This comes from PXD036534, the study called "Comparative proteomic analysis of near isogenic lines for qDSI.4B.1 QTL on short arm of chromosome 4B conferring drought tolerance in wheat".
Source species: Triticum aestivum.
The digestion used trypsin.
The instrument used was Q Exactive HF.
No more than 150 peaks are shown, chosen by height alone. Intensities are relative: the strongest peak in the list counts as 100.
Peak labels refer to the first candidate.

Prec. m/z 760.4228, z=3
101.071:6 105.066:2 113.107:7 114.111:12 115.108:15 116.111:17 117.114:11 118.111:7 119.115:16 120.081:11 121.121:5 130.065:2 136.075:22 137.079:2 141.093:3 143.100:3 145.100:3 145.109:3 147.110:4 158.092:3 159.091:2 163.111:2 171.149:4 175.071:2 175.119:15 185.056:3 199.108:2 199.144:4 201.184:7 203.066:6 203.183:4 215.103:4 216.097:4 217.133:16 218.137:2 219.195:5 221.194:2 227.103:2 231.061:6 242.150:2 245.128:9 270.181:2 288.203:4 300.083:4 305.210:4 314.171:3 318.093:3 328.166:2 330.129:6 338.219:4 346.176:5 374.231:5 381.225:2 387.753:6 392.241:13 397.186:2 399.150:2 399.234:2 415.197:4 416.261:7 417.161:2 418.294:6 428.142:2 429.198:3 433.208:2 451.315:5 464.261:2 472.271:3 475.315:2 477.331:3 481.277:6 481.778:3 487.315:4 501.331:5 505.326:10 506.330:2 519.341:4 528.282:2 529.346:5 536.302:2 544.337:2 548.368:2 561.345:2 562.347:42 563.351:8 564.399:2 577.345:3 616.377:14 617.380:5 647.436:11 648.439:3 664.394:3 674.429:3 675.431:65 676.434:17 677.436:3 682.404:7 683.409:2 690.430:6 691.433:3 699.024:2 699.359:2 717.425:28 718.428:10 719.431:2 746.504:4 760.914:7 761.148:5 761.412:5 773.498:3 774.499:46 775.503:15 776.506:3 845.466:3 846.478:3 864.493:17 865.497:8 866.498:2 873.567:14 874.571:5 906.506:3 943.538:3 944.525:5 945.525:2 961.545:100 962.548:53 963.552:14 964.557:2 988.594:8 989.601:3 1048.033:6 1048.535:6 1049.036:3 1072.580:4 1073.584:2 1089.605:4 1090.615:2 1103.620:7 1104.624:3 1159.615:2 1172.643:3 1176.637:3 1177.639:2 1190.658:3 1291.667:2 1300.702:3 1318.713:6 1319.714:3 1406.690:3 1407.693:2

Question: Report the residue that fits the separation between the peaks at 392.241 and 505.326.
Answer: The peaks are 113.085 apart, matching leucine or isoleucine (L/I) with residue mass 113.084.

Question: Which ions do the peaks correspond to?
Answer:
ion	m/z
y1	175.119
y2	288.203
y3	416.261
y4	529.346
y5	616.377
y6	717.425
y7	864.493
y8	961.545
y8^2	481.277
y9	1089.605
y10	1176.637
y11	1291.667
y12	1406.690
b1	392.241
b2	505.326
b3	562.347
b4	675.431
b5	774.499
b6	873.567
b7	988.594
b8	1103.620
b9	1190.658
b10	1318.713
y1-17	158.092
y3-17	399.234
y7-18	846.478
y8-18	943.538
y8-18^2	472.271
y9-17	1072.580
y9-18^2	536.302
y10-17	1159.615
b2-18	487.315
b3-18	544.337
b9-18	1172.643
b10-18	1300.702
a2	477.331
a4	647.436
a5	746.504
VV-28 internal	171.149
DS-28 internal	175.071
DS-18 internal	185.056
VV internal	199.144
DS internal	203.066
VD internal	215.103
SQ internal	216.097
PF-28 internal	217.133
DD internal	231.061
IQ internal	242.150
PF internal	245.128
GIV internal	270.181
DDS-18 internal	300.083
VVD internal	314.171
DDS internal	318.093
PFT-18 internal	328.166
VDD internal	330.129
PFT internal	346.176
VDDS internal	417.161
VVDD internal	429.198
PFTS internal	433.208
immonium Q	101.071
cleaved tag	305.210
reporter	113.107
reporter	114.111
reporter	115.108
reporter	116.111
reporter	117.114
reporter	118.111
reporter	119.115
reporter	121.121
PF-28 internal isotope	218.137
y8^2 isotope	481.778
b2 isotope	506.330
b3 isotope	563.351
y5 isotope	617.380
a4 isotope	648.439
b4 isotope	676.434
b4 2nd isotope	677.436
y6 isotope	718.428
y6 2nd isotope	719.431
b5 isotope	775.503
b5 2nd isotope	776.506
y7 isotope	865.497
y7 2nd isotope	866.498
b6 isotope	874.571
y8 isotope	962.548
y8 2nd isotope	963.552
y8 3rd isotope	964.557
b7 isotope	989.601
y9-17 isotope	1073.584
y9 isotope	1090.615
b8 isotope	1104.624
y10 isotope	1177.639
b10 isotope	1319.714
y12 isotope	1407.693

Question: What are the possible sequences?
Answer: (itraq8)-SIGIVVDDSQPFTSIQLR, 99%

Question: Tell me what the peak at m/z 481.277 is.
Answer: At m/z 481.277 the ion is y8^2, which denotes the last 8 residues (PFTSIQLR), charge 2+.

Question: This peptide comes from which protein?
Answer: UBX domain-containing protein (LOC123189462, A0A3B6B0J6), residues 237 to 254; it is shared, with other genes numbering 3.

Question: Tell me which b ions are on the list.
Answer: b1, b2, b3, b4, b5, b6, b7, b8, b9 and b10.

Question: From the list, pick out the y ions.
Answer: y1, y2, y3, y4, y5, y6, y7, y8, y9, y10, y11 and y12.